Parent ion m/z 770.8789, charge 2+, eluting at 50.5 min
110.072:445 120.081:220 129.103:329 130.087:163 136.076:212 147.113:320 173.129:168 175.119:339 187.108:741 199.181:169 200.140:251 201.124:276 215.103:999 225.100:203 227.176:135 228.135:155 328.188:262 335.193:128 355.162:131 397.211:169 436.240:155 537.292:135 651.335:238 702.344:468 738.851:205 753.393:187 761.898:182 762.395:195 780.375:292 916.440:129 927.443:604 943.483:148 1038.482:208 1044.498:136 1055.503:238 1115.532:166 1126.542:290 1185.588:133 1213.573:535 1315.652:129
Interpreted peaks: 147.113 is y1; 335.193 is y3; 436.240 is y4; 537.292 is y5; 651.335 is y6; 780.375 is y7; 927.443 is y8; 1055.503 is y9; 1126.542 is y10; 1213.573 is y11; 215.103 is b2; 328.188 is b3; 129.103 is y1-H2O; 130.087 is y1-NH3; 1038.482 is y9-NH3; 397.211 is b4-H2O; 187.108 is a2; 173.129 is int(IS-CO); 201.124 is int(IS); 120.081 is imm. F
Peptide candidates:
1. DVISAQFENTTTSK, probability 99%
Calculated monoisotopic mass: 1539.7417 Da
Matched intensity: 61%
Bonds covered: 11 of 13
From protein: Zinc finger MYM-type protein 4 (ZMYM4, Q5VZL5)
Residues: 401-414
Species: Homo sapiens
Precursor neutral mass: 1539.743 Da
Order not fixed by the main ion series: D1-V2, T12-S13

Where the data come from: The sample material stems from Homo sapiens. Conditions of this sample: time: 1 h; method: label-free. The peptides come from proteins digested with trypsin. The method of fragmentation was HCD.